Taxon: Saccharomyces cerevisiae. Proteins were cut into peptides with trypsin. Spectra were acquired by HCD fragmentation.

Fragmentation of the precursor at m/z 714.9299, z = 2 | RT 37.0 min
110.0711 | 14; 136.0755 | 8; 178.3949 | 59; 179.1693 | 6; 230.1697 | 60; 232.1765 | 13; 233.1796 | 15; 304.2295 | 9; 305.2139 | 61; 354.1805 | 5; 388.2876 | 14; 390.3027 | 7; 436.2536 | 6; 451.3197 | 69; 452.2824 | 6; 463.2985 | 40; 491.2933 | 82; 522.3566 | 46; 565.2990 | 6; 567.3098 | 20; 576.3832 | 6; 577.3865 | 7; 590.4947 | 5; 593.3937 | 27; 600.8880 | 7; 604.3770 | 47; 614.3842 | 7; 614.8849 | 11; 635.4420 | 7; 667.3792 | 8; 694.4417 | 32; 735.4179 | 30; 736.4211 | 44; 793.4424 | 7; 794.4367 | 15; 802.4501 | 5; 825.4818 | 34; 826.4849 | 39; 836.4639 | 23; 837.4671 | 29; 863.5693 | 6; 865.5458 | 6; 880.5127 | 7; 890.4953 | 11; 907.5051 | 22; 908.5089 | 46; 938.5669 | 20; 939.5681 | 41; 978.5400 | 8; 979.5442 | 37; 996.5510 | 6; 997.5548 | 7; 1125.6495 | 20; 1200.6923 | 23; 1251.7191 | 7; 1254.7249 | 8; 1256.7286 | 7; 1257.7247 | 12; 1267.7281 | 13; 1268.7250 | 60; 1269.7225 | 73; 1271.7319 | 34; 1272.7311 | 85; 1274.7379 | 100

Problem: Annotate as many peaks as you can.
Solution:
451.3197	y1+ +K[TMTpro]
522.3566	y2+ +A
593.3937	y3+ +A
694.4417	y4+ +T
825.4818	y5+ +M
938.5669	y6+ +I
491.2933	b1+ +[TMTpro]-W
604.3770	b2+ +I
735.4179	b3+ +M
836.4639	b4+ +T
907.5051	b5+ +A
978.5400	b6+ +A
463.2985	a1+
576.3832	a2+
305.2139	whole tag

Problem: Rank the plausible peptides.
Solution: [TMTpro]-WIMTAAK[TMTpro] (prob. 99%)

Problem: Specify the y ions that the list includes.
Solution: y1, y2, y3, y4, y5 and y6.